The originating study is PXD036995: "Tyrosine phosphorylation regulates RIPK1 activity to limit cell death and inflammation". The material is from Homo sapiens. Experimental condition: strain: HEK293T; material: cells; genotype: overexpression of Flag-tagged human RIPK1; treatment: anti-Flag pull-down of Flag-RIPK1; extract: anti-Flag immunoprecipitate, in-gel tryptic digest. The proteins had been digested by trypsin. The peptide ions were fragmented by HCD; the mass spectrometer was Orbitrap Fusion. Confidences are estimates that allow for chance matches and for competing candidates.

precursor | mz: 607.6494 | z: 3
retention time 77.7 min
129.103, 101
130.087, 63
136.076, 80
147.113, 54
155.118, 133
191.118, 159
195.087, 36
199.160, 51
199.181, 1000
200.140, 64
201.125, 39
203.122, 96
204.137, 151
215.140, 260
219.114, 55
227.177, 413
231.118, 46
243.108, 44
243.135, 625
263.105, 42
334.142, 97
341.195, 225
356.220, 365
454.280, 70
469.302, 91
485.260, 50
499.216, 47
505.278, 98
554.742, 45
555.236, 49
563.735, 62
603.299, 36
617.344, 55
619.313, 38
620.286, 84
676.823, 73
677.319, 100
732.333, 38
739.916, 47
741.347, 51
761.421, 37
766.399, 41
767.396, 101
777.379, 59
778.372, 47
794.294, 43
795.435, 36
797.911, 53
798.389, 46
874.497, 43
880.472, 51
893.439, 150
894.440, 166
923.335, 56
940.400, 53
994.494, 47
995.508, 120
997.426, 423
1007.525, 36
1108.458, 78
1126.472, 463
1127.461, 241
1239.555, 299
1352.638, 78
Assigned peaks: 147.113 y1, 204.137 y2, 341.195 y3, 454.280 y4, 617.344 y5, 777.379 y6, 940.400 y7, 997.426 y8, 499.216 y8++, 1126.472 y9, 563.735 y9++, 1239.555 y10, 620.286 y10++, 1352.638 y11, 676.823 y11++, 741.347 y12++, 227.177 b2, 469.302 b4, 129.103 y1-H2O, 130.087 y1-NH3, 1108.458 y9-H2O, 732.333 y12-H2O++, 199.181 a2, 195.087 HG internal, 215.140 LE-CO internal, 243.135 LE internal, 356.220 ILE internal, 485.260 EIIE internal, 136.076 Imm-Y, 677.319 y11++ 13C
Interpretation: IILEIIEGM[+31.9898]C[+57.0215]YLHGK (confidence 0.90)
Calculated monoisotopic mass: 1819.9212 Da | Explained intensity: 69% | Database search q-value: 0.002 | Protein: Receptor-interacting serine/threonine-protein kinase 1 (RIPK1, Q13546) | Protein positions: 118-132 | Precursor neutral mass: 1819.926 Da | Order not shown by the fragments: none